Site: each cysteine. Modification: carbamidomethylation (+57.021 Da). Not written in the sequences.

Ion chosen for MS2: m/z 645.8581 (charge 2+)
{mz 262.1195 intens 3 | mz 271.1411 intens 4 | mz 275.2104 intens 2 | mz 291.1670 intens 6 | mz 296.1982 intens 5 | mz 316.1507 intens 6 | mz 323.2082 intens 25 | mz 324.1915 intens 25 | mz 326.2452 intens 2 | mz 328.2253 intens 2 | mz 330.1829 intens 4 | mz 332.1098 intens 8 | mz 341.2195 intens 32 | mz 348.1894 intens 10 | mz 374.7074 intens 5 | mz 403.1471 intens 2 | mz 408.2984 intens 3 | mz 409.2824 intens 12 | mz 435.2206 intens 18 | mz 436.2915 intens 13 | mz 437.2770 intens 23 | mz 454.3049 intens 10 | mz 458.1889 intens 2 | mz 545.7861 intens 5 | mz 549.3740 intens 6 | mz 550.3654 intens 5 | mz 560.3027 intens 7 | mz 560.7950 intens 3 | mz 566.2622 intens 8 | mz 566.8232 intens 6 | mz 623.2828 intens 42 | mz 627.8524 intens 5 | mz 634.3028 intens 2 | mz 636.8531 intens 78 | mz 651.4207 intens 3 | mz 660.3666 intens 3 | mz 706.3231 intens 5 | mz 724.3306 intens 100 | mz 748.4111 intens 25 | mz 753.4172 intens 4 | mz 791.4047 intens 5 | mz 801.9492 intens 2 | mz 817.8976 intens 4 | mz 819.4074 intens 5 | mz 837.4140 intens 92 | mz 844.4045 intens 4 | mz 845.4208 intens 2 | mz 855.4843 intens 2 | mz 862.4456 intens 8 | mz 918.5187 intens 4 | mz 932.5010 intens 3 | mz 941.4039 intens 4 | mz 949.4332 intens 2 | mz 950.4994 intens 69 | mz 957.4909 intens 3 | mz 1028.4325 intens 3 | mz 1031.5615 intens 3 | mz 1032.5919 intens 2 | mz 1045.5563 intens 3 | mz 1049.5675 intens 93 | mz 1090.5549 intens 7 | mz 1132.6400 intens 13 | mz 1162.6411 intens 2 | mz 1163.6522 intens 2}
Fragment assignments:
* 291.1670 = y3
* 348.1894 = y4
* 435.2206 = y5
* 566.2622 = y6
* 623.2828 = y7
* 724.3306 = y8
* 837.4140 = y9
* 950.4994 = y10
* 1049.5675 = y11
* 341.2195 = b3
* 454.3049 = b4
* 706.3231 = y8-H2O
* 819.4074 = y9-H2O
* 1031.5615 = y11-H2O
* 323.2082 = b3-H2O
* 324.1915 = b3-NH3
* 436.2915 = b4-H2O
* 437.2770 = b4-NH3
* 549.3740 = b5-H2O
* 550.3654 = b5-NH3
* 636.8531 = precursor-H2O²⁺
* 326.2452 = internal IVI
* 328.2253 = internal IIT
Best hit: QIVIITGMSGSGK [firm]
Formula: C55H99N15O18S | Error: +0.3 ppm | Backbone bonds with an ion: 9 of 12 | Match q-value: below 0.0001 | Protein: Nucleotide-binding protein MXAN_6564 (MXAN_6564, Q1CY37) | Protein positions: 7-19

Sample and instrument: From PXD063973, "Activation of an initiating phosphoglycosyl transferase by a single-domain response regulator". Source species: Myxococcus xanthus DK 1622. Protease: trypsin. Fragmentation by HCD; spectra measured on Orbitrap Exploris 480.